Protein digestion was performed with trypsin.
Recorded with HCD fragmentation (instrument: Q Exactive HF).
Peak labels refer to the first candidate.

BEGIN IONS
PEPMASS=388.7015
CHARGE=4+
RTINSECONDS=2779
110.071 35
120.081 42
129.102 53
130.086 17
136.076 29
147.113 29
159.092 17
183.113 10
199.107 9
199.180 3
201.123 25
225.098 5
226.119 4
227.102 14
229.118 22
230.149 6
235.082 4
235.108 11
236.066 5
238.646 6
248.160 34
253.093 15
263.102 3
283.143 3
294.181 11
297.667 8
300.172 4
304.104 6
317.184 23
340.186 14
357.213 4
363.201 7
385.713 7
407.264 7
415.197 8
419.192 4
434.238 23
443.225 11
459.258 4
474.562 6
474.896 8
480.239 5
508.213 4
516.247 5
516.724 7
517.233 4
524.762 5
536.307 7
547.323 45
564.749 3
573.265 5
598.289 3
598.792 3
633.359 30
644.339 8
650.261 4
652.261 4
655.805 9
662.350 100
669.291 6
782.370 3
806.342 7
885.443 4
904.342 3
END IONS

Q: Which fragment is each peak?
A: y1-18 at 129.10, immonium F at 120.08, immonium H at 110.07, y5 at 633.36, y1 at 147.11, immonium Y at 136.08, y5^2 at 317.18, y1-17 at 130.09, b3-17 at 340.19, y2 at 294.18, y7^2 at 443.23, y10^2 at 655.81, y3 at 407.26, y4 at 536.31, y6^2 at 385.71, b9^2 at 573.27, y8-17^2 at 516.25, y8^2 at 524.76, y11^3 at 480.24, y7 at 885.44, b3 at 357.21, y9^2 iso1 at 598.79, y9^2 at 598.29, b6 at 782.37, b9-17^2 at 564.75

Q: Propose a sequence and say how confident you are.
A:
#1 IKDFYDHPELFK, probability 99%

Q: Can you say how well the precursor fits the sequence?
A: The deviation from the calculated m/z of 388.7015 is 0.0 ppm.

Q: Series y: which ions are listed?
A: y1, y2, y3, y4, y5, y6, y7, y8, y9, y10 and y11.

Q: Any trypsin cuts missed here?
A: Missed after K2; count 1.